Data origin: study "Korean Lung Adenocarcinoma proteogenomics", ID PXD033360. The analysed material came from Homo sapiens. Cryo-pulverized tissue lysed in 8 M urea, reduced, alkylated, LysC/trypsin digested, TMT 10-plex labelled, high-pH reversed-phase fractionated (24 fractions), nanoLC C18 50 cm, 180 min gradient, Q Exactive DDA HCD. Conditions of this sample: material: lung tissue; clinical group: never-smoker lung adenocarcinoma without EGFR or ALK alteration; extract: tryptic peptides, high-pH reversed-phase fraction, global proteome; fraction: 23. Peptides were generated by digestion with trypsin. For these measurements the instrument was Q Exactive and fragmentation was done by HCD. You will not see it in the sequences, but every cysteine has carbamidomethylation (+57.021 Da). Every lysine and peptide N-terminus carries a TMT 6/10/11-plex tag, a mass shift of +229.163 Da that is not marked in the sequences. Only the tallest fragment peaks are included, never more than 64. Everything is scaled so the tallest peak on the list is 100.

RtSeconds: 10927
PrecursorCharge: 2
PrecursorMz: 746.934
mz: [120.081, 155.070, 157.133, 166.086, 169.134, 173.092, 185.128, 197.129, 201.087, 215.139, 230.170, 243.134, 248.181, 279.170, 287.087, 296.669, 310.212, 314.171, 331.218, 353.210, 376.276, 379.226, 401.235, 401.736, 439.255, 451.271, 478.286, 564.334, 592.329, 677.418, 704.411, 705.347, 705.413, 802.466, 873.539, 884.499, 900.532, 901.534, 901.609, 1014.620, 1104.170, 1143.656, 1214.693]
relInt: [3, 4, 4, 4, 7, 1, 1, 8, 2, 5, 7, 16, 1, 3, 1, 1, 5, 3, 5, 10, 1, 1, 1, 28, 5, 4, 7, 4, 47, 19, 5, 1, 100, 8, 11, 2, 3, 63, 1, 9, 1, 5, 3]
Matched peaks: y1 +F at 166.086, y2 +L at 279.170, b1 +T at 331.218, b2 +F at 478.286, b3 +N at 592.329, b4 +L at 705.413, b5 +P at 802.466, b6 +V at 901.534, b7 +L at 1014.620, b8 +E at 1143.656, b9 +A at 1214.693, b6-NH3 at 884.499, a3 at 564.334, a4 at 677.418, a6 at 873.539, AL-CO internal at 157.133, PV-CO internal at 169.134, EA-CO internal at 173.092, AL internal at 185.128, PV internal at 197.129, EA internal at 201.087, LE-CO internal at 215.139, LE internal at 243.134, LPV internal at 310.212, LEA internal at 314.171, PVLE internal at 439.255, imm(F) at 120.081, tag ion at 230.170
Suggested sequence: TFNLPVLEALF (0.99)
Modified residues: only the fixed ones | Elemental formula: C70[13C]4H114N13[15N]O18 | Theoretical neutral mass: 1491.8540 Da | Intensity explained: 85% | Protein match: Nuclear autoantigen Sp-100 (SP100, P23497) | Measured neutral mass: 1491.853 Da | Cleavage: one end was not made by the enzyme